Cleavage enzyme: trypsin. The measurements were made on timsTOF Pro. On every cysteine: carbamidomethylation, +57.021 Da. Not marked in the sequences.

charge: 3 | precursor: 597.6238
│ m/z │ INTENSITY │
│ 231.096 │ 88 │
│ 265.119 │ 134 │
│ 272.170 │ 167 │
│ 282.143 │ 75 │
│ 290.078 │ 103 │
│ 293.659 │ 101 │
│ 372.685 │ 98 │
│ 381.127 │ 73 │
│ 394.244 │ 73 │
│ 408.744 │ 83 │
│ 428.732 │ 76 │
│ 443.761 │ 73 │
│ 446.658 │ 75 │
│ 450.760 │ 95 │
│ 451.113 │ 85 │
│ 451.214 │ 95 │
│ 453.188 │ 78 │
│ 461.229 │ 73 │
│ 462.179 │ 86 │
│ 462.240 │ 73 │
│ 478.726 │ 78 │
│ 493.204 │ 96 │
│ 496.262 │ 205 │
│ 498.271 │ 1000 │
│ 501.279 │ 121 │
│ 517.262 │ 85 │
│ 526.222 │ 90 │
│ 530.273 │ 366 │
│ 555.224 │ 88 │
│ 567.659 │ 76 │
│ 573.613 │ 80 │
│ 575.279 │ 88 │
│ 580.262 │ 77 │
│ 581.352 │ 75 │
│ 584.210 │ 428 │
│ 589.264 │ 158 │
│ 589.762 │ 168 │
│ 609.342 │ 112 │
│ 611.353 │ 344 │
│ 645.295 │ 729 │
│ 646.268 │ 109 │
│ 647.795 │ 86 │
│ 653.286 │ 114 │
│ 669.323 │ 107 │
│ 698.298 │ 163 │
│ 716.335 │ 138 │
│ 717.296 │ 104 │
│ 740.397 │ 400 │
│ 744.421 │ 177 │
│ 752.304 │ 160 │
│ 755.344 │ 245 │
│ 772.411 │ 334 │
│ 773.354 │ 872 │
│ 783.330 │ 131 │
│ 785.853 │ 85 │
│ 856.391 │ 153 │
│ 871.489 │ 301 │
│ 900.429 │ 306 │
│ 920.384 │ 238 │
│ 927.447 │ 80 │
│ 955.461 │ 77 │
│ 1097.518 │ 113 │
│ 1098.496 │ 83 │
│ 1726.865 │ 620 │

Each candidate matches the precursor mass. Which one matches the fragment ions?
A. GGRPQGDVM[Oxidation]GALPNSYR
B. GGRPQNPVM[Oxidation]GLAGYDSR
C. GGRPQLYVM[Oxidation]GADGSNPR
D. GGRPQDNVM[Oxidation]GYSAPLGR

C, i.e. GGRPQLYVM[Oxidation]GADGSNPR. A count of matched b and y ions gives 1 for A, 1 for B, 10 for C and 1 for D.

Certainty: 0.99
Marked peaks: y2 at 272.170; b5 at 496.262; y5 at 530.273; a6 at 581.352; b6 at 609.342; y6 at 645.295; y7 at 716.335; y8-H2O at 755.344; b7 at 772.411; y8 at 773.354; y9-CH4SO at 856.391; b8 at 871.489; y9 at 920.384; y10-CH4SO at 955.461